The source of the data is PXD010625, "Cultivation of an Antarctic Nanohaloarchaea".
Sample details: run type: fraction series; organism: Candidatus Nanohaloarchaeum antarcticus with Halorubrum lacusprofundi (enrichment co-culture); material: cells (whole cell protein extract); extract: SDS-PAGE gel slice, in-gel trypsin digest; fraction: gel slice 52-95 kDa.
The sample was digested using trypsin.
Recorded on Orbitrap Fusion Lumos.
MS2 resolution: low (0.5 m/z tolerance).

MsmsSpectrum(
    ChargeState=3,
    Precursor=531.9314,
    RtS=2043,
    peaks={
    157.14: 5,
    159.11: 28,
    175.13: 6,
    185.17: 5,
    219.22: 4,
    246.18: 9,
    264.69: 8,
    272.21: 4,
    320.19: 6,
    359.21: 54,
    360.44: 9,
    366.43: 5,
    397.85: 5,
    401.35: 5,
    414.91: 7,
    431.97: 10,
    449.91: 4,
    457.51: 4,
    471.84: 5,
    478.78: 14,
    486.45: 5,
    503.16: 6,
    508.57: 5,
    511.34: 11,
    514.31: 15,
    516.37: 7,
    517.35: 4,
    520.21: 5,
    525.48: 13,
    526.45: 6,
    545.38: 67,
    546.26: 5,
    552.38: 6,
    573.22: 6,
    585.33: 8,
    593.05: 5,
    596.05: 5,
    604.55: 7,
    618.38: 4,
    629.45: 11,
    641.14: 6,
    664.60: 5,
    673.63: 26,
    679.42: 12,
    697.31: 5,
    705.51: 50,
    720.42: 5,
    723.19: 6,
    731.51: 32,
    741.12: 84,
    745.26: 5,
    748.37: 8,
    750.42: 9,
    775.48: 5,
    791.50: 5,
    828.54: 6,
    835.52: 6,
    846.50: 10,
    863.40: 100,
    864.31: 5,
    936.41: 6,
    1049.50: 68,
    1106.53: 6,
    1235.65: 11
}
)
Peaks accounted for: y(1) +R at 175.13 | y(2) +A at 246.18 | y(3) +I at 359.21 | y(4) +W at 545.38 | y(5) +W at 731.51 | y(6) +D at 846.50 | y(10)^2 at 705.51 | y(11)^2 +A at 741.12 | b(2) +LA at 185.17 | b(5) +ERD at 585.33 | b(6) +Y at 748.37 | b(7) +D at 863.40 | b(7)^2 at 431.97 | b(8) +W at 1049.50 | b(8)^2 at 525.48 | b(9) +W at 1235.65 | b(9)^2 at 618.38 | y(8)-H2O at 1106.53 | immonium W at 159.11 | y(4) 13C at 546.26 | b(7) 13C at 864.31
Candidate peptides:
- LAERDYDWWIAR: confident
Molecular formula: C74H104N20O20 | Theoretical neutral mass: 1592.7736 Da | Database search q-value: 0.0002 | Neutral mass: 1592.772 Da | Stretches of unproven order: E3-D5